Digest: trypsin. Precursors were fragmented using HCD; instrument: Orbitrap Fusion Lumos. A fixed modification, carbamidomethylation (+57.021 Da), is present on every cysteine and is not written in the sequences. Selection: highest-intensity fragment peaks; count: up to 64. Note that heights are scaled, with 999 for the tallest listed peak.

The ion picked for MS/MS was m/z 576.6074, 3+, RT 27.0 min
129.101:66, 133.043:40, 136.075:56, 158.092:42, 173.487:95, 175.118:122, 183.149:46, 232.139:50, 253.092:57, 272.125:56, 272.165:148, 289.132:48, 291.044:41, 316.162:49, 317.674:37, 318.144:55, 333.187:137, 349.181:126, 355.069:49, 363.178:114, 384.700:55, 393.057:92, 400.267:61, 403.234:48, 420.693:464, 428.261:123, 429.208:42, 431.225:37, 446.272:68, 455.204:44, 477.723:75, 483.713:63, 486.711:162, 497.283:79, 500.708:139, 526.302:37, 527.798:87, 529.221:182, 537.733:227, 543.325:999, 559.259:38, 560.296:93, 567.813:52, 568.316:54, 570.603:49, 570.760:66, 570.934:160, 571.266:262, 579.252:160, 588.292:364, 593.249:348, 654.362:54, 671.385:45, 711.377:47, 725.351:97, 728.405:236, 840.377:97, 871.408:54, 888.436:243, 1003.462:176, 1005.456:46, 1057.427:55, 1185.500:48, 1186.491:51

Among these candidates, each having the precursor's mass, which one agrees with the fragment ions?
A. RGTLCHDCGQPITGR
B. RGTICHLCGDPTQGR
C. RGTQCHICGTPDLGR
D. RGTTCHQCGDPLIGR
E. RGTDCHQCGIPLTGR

(A)

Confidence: almost certain
Peak labels: 133.043 is imm C(cam) | 158.092 is b3++ | 175.118 is y1 | 232.139 is y2 | 253.092 is internal HD | 272.165 is y5++ | 316.162 is y3-NH3 | 333.187 is y3 | 363.178 is b6++ | 400.267 is a4 | 420.693 is b7++ | 428.261 is b4 | 446.272 is y4 | 500.708 is b8++ | 526.302 is y5-NH3 | 529.221 is b9++ | 543.325 is y5 | 560.296 is a5 | 570.603 is prec-H2O+++ | 570.760 is y10++ | 570.934 is prec-NH3+++ | 571.266 is b5-NH3 | 588.292 is b5 | 593.249 is b10++ | 654.362 is y6-NH3 | 671.385 is y6 | 711.377 is y7-NH3 | 725.351 is b6 | 728.405 is y7 | 840.377 is b7 | 871.408 is y8-NH3 | 888.436 is y8 | 1003.462 is y9 | 1057.427 is b9